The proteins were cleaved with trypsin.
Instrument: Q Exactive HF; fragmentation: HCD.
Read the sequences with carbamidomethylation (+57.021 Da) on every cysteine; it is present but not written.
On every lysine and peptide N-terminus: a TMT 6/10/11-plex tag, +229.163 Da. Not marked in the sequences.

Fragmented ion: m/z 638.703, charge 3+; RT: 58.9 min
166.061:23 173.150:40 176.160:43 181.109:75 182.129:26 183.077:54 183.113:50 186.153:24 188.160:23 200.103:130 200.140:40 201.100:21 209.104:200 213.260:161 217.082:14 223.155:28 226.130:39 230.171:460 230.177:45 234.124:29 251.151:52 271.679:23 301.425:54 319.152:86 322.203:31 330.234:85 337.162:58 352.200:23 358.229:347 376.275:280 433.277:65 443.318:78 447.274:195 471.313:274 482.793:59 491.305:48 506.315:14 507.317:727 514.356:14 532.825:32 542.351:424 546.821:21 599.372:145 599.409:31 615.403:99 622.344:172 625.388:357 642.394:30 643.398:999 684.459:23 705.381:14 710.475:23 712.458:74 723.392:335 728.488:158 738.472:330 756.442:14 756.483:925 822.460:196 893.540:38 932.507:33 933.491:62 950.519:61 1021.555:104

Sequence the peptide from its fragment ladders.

The precursor appears at m/z 638.703 with charge 3+; its neutral mass is 1913.087 Da.

y ladder (C-terminus first), start = water + proton (19.018):
y1 376.275: +357.257 = K(+229.16)
y2 507.317: +131.042 = M
y3 622.344: +115.027 = D
y4 723.392: +101.048 = T
y5 822.460: +99.068 = V
y6 950.519: +128.059 = Q
y7 1021.555: +71.036 = A
From the end of the y ladder to the whole peptide (MH+): 892.54 = unidentified residues

The b series goes from the N-terminus, and its starting value is a proton (1.007):
b1 358.229: +357.222 = Q with the terminal +229.16
b2 471.313: +113.084 = L/I
b3 542.351: +71.038 = A
b4 643.398: +101.047 = T
b5 756.483: +113.085 = L/I
b6 893.540: +137.057 = H

The peptide QIATLHAQVTDMK is the match, with a theoretical mass of 1913.081 Da. The steps do not tell L from I, so the letters chosen there are not shown by the ladders.

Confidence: 0.99
Interpreted peaks:
mz,ion
181.109,internal-HA-CO
200.103,internal-AQ
209.104,internal-HA
217.082,internal-TD
223.155,internal-LH-CO
230.171,whole tag
251.151,internal-LH
330.234,a1
337.162,internal-HAQ
352.200,internal-TLH
358.229,b1
376.275,y1
443.318,a2
447.274,b6^2+
471.313,b2
482.793,b7^2+
507.317,y2
514.356,a3
542.351,b3
546.821,b8^2+
615.403,a4
622.344,y3
625.388,b4-H2O
643.398,b4
705.381,y4-H2O
723.392,y4
728.488,a5
738.472,b5-H2O
756.483,b5
822.460,y5
893.540,b6
932.507,y6-H2O
933.491,y6-NH3
950.519,y6
1021.555,y7